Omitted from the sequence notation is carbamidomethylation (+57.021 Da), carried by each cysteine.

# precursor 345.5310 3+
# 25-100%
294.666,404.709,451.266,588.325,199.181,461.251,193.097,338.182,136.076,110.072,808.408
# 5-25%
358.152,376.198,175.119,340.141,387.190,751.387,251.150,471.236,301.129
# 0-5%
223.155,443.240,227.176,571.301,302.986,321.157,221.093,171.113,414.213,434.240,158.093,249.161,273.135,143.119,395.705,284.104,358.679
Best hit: LIGYHLYR
How sure: high, 99%
Modifications: none
Matched intensity: 94%
From protein: Peptidyl-prolyl cis-trans isomerase FKBP11 (FKBP11, Q9NYL4)
Location: 171-178
Species: Homo sapiens
Observed mass: 1033.571 Da
Residues the ladder does not order: none
Fragment matches:
m/z 294.666: y4^2+
m/z 404.709: y6^2+
m/z 451.266: y3
m/z 588.325: y4
m/z 199.181: a2
m/z 461.251: y7^2+
m/z 193.097: int GY-28
m/z 338.182: y2
m/z 136.076: imm. Y
m/z 110.072: imm. H
m/z 808.408: y6
m/z 358.152: int GYH
m/z 376.198: y5^2+
m/z 175.119: y1
m/z 751.387: y5
m/z 251.150: int HL
m/z 471.236: int IGYH
m/z 301.129: int YH
m/z 223.155: int HL-28
m/z 227.176: b2
m/z 571.301: y4-17
m/z 321.157: y2-17
m/z 221.093: int GY
m/z 171.113: int IG
m/z 414.213: int YHL
m/z 434.240: y3-17
m/z 158.093: y1-17
m/z 273.135: int YH-28
m/z 143.119: int IG-28

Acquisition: The material is from Homo sapiens. Dissociation method: HCD.